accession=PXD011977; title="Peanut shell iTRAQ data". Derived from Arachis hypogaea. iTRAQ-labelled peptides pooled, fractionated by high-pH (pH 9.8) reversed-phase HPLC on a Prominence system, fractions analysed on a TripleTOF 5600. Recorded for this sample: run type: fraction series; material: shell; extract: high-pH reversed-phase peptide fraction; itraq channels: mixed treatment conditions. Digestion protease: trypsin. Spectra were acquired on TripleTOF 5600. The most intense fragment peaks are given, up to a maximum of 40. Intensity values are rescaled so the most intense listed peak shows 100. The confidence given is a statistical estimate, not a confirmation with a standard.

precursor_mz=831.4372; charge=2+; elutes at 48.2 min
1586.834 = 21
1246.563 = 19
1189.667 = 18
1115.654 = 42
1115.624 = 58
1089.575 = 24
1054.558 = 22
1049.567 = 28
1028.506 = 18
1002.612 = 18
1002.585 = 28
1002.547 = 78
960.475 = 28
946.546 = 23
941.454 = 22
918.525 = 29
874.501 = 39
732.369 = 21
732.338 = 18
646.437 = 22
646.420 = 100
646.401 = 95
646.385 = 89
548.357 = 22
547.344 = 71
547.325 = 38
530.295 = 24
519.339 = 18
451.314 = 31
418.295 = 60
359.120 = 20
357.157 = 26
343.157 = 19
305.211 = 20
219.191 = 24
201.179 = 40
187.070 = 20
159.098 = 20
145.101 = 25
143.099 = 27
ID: (itraq8)-IEVPMAGILDNEG (secure)
Calculated mass: 1660.8649 Da; Explained intensity: 37%; Bonds covered: 7 of 12; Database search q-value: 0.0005; Observed mass: 1660.860 Da
Interpreted peaks: b3+ (646.401), b7+ (1002.547), b2+ (547.344), b1+ (418.295), b8+ (1115.654), b5+ (874.501), int. PMAG (357.157), b12+ (1586.834), int. DNE (359.120), y2-H2O+ (187.070), whole tag (305.211), a2+ (519.339)